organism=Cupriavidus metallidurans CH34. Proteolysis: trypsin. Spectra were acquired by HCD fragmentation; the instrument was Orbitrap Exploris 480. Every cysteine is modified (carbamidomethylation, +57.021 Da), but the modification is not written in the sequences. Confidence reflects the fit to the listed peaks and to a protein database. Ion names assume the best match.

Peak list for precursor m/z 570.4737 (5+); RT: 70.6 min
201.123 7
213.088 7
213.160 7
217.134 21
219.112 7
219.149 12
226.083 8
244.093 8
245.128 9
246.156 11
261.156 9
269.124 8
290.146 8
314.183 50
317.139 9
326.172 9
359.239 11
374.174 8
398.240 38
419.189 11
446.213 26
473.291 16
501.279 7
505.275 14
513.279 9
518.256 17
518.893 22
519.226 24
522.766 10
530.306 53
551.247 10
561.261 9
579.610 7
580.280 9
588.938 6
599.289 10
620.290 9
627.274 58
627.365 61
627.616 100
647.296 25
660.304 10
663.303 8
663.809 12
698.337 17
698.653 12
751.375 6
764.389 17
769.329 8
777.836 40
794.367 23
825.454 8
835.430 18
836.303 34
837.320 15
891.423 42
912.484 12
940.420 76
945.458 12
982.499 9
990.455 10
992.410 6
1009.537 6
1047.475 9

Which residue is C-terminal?
Arginine (R).

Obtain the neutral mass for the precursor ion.
Evaluating 5 × (m/z − 1.00728) gives 2847.332 Da.

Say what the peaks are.
y2 +AR at 246.156; y3 +L at 359.239; y4 +N at 473.291; y5 +G at 530.306; y6 +P at 627.365; y6(2+) at 314.183; b2 +RC at 317.139; b4 +PF at 561.261; b8 at 992.410; b13(2+) at 777.836; b13(3+) at 518.893; b14(3+) +P at 551.247; b15(3+) +L at 588.938; b16(2+) +D at 940.420; b16(3+) at 627.274; b17(3+) +V at 660.304; y5-NH3 at 513.279; b13-NH3(2+) at 769.329; internal PD at 213.088; internal PF-CO at 217.134; internal NE-H2O at 226.083; internal NE at 244.093; internal PF at 245.128; internal PGN at 269.124; internal DPL at 326.172; b13(3+) 13C at 519.226

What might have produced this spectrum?
RCPFCDVGHGRPDPLDVNEPGNLAR
Confidence: 0.99

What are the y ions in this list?
y2, y3, y4, y5 and y6.

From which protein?
Lipoyl synthase (lipA, Q1LSC9), residues 106 to 130.

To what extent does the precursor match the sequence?
+1.0 ppm, based on a calculated m/z of 570.4731.